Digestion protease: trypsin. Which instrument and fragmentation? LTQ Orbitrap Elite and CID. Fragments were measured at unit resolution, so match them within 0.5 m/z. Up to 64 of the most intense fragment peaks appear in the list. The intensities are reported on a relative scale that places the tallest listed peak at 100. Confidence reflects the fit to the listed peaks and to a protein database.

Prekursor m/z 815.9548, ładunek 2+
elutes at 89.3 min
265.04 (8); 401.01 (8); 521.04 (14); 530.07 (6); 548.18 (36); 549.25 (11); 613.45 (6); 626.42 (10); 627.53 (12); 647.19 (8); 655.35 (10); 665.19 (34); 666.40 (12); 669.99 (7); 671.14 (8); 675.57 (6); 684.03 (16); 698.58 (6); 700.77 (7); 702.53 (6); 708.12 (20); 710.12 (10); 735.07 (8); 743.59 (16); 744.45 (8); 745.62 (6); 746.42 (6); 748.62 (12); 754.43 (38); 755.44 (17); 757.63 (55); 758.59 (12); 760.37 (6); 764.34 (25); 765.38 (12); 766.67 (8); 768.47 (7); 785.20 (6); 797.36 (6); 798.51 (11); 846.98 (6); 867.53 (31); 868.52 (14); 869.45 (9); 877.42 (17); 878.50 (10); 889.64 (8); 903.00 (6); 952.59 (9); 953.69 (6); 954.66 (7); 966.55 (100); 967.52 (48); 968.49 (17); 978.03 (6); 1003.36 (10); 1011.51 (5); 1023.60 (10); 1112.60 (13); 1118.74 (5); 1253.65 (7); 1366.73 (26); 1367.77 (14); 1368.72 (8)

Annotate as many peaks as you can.
265.04 y2, 626.42 b6, 627.53 b12^2, 647.19 y6-18, 665.19 y6, 684.03 b13^2, 710.12 y13^2, 746.42 y7-18, 754.43 b7, 755.44 b7 13C, 757.63 b14^2 or y14-18^2, 764.34 y7, 765.38 y7 13C, 867.53 b8, 868.52 b8 13C, 877.42 y8, 878.50 y8 13C, 966.55 b9, 967.52 b9 13C, 1023.60 b10, 1253.65 b12, 1366.73 b13, 1367.77 b13 13C

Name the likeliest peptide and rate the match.
#1 VLGDKIQLVGDDLFV | 0.99

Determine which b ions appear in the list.
b6, b7, b8, b9, b10, b12 and b13.